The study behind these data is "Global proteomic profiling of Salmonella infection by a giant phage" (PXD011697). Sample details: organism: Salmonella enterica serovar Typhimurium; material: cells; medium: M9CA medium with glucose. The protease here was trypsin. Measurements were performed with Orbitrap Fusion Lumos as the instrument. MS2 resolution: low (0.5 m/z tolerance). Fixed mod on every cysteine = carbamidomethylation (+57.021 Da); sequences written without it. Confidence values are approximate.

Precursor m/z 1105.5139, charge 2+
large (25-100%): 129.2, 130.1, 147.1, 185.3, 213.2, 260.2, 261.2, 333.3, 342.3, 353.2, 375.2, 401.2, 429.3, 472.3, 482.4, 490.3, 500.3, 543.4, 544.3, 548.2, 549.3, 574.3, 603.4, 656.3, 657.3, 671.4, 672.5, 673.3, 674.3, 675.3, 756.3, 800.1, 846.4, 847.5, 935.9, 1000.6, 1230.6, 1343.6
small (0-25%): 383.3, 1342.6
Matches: {"VLESAIANAEHNDGADIDDLQ": "high, 98%"}
Monoisotopic mass: 2209.0135 Da; Bonds covered: 11 of 20; Observed mass: 2209.013 Da
Ion assignments: 260.2 y2, 500.3 b5, 213.2 b2, 185.3 a2, 603.4 y5, 482.4 b5-18, 490.3 y4, 147.1 y1, 429.3 b4, 342.3 b3, 846.4 y8, 671.4 y12^2, 375.2 y3, 129.2 y1-18